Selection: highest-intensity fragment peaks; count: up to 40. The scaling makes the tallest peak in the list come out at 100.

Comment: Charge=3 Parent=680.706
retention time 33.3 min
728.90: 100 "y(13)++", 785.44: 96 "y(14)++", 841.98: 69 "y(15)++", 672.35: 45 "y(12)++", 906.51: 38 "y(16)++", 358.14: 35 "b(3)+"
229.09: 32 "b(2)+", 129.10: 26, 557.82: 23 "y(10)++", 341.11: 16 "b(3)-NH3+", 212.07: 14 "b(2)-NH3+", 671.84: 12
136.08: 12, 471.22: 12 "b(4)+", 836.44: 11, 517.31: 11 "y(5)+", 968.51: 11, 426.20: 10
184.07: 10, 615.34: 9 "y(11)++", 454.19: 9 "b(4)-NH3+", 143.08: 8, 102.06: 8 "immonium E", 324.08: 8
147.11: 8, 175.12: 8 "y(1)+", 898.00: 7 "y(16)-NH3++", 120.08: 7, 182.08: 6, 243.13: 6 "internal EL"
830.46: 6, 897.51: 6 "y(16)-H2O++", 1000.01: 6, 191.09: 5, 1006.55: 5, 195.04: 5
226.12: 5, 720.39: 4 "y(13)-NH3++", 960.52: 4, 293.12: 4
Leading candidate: NNELILNDNVIRDTIGAR [favoured] / NNELILNDNVLRDTIGAR [outside chance]
The sequence fits with Ile and with Leu.

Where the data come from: The study's record names Nitratidesulfovibrio vulgaris str. Hildenborough and Methanococcus maripaludis S2. Sample conditions: treatment: monoculture; material: whole cells; medium: CCMA medium, anaerobic, 37 °C; time: stationary phase. Enzyme: trypsin. MS instrument: Orbitrap Exploris 480 | fragmentation: HCD.